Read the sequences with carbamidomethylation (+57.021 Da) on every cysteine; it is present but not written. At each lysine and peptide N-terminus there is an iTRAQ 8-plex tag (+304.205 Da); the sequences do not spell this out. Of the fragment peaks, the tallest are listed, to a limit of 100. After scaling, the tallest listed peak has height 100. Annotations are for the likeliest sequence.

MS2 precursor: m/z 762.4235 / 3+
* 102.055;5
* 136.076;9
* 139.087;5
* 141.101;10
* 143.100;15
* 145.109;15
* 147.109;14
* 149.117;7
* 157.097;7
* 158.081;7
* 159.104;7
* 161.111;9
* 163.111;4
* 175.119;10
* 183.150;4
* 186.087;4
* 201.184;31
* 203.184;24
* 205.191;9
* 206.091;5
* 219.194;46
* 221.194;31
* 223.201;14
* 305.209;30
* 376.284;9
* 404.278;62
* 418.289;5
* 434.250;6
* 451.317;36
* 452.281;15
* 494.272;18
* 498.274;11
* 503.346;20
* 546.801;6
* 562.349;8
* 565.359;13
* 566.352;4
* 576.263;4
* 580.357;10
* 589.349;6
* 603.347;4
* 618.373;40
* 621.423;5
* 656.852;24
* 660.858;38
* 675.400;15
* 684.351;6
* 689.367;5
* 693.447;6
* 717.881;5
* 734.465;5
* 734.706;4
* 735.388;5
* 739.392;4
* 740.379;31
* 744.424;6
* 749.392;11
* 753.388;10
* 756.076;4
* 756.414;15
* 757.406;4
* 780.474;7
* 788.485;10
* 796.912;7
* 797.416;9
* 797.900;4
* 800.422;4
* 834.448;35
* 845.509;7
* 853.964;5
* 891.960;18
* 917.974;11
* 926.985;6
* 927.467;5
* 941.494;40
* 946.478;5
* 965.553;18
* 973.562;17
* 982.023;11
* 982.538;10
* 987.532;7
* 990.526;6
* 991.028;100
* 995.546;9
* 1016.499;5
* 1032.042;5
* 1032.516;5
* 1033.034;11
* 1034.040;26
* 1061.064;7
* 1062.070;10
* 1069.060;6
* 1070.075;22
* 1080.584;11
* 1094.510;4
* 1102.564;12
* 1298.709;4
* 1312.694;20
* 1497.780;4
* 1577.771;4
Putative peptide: no confident match

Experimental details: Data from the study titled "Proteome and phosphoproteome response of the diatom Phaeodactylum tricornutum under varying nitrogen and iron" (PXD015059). Sample organism: Phaeodactylum tricornutum. The sample: material: cells. Cleavage enzyme: trypsin. Spectra were acquired on LTQ Orbitrap Velos.